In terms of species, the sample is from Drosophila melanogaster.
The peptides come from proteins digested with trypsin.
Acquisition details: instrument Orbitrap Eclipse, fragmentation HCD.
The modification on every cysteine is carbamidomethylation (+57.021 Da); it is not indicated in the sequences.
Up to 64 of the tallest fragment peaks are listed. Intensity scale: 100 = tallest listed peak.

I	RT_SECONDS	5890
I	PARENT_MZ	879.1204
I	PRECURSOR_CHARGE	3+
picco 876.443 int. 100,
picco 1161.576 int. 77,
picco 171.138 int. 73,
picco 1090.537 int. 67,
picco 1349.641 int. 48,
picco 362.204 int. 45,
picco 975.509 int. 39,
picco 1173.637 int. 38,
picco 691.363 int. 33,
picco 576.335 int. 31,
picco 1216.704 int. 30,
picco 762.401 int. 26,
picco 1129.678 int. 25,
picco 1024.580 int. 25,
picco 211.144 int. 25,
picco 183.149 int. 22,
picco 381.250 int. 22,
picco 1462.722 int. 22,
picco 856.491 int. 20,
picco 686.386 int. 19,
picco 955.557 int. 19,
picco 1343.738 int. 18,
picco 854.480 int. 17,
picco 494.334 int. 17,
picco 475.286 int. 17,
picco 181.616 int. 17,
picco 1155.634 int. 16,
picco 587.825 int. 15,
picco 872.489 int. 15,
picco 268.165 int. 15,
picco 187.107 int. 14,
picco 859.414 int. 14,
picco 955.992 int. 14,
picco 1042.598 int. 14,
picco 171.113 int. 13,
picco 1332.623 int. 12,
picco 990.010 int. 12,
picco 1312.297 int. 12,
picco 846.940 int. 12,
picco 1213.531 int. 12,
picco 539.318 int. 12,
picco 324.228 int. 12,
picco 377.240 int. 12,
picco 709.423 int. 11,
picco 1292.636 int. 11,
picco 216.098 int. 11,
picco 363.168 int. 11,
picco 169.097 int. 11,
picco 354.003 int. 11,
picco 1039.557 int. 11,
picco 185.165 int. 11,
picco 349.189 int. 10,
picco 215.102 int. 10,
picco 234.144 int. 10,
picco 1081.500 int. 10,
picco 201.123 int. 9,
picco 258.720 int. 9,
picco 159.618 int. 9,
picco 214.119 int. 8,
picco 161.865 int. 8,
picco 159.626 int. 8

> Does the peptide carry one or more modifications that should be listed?
No modification to report.

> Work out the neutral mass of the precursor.
By the relation M = (m/z − 1.00728) × 3, M is 2634.339 Da.

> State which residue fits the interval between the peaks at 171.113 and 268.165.
gap=97.052; residue=proline (P); residue mass=97.053

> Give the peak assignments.
int(AP) (169.097); b(2) (171.113); int(PL-CO) (183.149); int(VS) (187.107); int(LS) (201.123); int(PL) (211.144); int(VN) (214.119); int(DV) (215.102); int(SQ) (216.098); b(3) (268.165); int(PLL) (324.228); y(3) (362.204); int(SQF) (363.168); b(4) (381.250); y(4) (475.286); b(5) (494.334); int(PLLSQ) (539.318); y(5) (576.335); int(PLLSQF) (686.386); y(6) (691.363); b(7) (709.423); y(7) (762.401); b(8) (856.491); y(8)-NH3 (859.414); y(8) (876.443); b(9) (955.557); y(9) (975.509); b(10)-H2O (1024.580); b(10) (1042.598); y(10) (1090.537); b(11)-H2O (1155.634); y(11) (1161.576); b(11) (1173.637); y(13)-NH3 (1332.623); b(13) (1343.738); y(13) (1349.641); y(14) (1462.722)

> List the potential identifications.
VAPLLSQFVSMLGMADVNADTLSQK
Confidence: 99%

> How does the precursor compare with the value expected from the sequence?
Theory gives m/z 879.1205; the error is then -0.1 ppm.

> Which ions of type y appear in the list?
y3, y4, y5, y6, y7, y8, y9, y10, y11, y13 and y14.

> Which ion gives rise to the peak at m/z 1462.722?
The peak at m/z 1462.722 is assigned to y(14), which represents the last 14 residues (LGMADVNADTLSQK), charge 1+.

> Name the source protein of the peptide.
ATPase ASNA1 homolog (CG1598, Q7JWD3), residues 182 to 206.